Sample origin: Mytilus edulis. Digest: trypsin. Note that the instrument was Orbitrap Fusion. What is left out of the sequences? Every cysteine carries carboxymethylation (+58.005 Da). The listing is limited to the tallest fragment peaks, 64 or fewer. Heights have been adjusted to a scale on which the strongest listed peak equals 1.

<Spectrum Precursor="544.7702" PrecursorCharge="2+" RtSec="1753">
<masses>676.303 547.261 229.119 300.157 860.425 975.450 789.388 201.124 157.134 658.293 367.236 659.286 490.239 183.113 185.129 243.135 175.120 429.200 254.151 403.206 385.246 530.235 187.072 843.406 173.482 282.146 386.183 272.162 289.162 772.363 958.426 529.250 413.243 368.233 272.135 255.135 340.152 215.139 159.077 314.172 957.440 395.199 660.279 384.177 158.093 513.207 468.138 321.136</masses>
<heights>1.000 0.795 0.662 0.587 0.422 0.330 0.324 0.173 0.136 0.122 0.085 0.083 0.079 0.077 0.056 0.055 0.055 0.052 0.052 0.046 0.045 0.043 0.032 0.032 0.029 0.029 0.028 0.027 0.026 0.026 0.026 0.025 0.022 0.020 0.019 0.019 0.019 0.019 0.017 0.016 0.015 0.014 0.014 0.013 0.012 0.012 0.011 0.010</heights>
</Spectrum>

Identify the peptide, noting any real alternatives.
IDALEGSNNR (99%)

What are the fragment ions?
676.303 -> y6; 547.261 -> y5; 229.119 -> b2; 300.157 -> b3; 860.425 -> y8; 975.450 -> y9; 789.388 -> y7; 201.124 -> a2; 157.134 -> internal-AL-CO; 658.293 -> y6-H2O; 490.239 -> y4; 185.129 -> internal-AL; 243.135 -> internal-LE; 175.120 -> y1; 429.200 -> internal-DALE; 403.206 -> y3; 385.246 -> a4; 530.235 -> y5-NH3; 187.072 -> internal-DA; 843.406 -> y8-NH3; 282.146 -> b3-H2O; 386.183 -> y3-NH3; 272.162 -> a3; 289.162 -> y2; 772.363 -> y7-NH3; 958.426 -> y9-NH3; 529.250 -> y5-H2O; 413.243 -> b4; 272.135 -> y2-NH3; 215.139 -> internal-LE-CO; 159.077 -> internal-DA-CO; 314.172 -> internal-ALE; 957.440 -> y9-H2O; 395.199 -> y7²⁺; 158.093 -> y1-NH3

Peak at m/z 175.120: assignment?
The peak at m/z 175.120 belongs to y1, i.e. the last residue (R), charge 1+.

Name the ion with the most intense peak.
The signal at m/z 676.303 corresponds to y6, namely the last 6 residues (EGSNNR), charge 1+.

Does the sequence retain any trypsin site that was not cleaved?
No, none.